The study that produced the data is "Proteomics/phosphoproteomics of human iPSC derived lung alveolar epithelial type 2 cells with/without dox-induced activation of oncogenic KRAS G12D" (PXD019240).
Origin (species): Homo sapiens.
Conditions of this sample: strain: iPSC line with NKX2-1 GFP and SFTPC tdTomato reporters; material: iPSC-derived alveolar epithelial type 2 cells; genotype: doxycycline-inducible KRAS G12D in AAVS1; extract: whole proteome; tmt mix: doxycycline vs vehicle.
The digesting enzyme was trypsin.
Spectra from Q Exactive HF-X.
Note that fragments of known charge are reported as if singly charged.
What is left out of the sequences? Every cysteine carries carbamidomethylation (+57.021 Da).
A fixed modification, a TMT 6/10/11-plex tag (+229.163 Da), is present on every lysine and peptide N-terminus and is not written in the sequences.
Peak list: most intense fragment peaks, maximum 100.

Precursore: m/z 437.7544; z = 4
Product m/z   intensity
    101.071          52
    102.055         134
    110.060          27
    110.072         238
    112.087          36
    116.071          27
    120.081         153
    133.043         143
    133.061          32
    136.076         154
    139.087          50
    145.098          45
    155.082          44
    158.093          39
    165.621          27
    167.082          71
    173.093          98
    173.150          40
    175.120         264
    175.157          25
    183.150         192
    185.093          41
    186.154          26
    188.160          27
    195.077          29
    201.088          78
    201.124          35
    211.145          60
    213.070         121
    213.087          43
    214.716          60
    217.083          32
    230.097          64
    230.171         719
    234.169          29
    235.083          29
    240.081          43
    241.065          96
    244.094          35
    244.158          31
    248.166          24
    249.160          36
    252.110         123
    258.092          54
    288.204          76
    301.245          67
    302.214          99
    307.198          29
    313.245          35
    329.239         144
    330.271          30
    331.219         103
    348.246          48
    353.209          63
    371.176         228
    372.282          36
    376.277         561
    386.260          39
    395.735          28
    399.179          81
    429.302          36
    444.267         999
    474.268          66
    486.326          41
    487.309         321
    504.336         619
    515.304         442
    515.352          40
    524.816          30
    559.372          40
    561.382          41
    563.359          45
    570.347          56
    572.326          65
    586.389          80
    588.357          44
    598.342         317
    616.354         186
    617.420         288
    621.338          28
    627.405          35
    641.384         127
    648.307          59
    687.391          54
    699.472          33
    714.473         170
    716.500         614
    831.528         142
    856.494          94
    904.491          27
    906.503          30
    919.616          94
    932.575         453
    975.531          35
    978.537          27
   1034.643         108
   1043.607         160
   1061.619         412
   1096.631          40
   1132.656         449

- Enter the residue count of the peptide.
  12 amino acid residues.

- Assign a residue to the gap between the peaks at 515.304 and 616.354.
  The interval measures 101.050 and matches threonine (T), residue mass 101.048.

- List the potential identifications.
  - VDATAETDLAKR [0.99]

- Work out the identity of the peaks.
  {"b2": 444.267, "intact tag": 230.171, "y4": 716.500, "y6": 932.575, "y8": 1132.656, "b3": 515.304, "y7": 1061.619, "a3": 487.309, "b4-H2O": 598.342, "y1": 175.120, "b4": 616.354, "y7-H2O": 1043.607, "b1": 329.239, "y5": 831.528, "Imm-E": 102.055, "y3++": 302.214, "int(AT)": 173.093, "y3-NH3": 586.389, "int(AE)": 201.088, "a1": 301.245, "b5": 687.391, "int(AT-CO)": 145.098, "int(AT-H2O)": 155.082, "a4": 588.357, "y2-NH3": 515.352, "y1-NH3": 158.093, "int(AK)": 429.302, "Imm-R-NH3": 112.087, "y4-NH3": 699.472, "int(TD)": 217.083}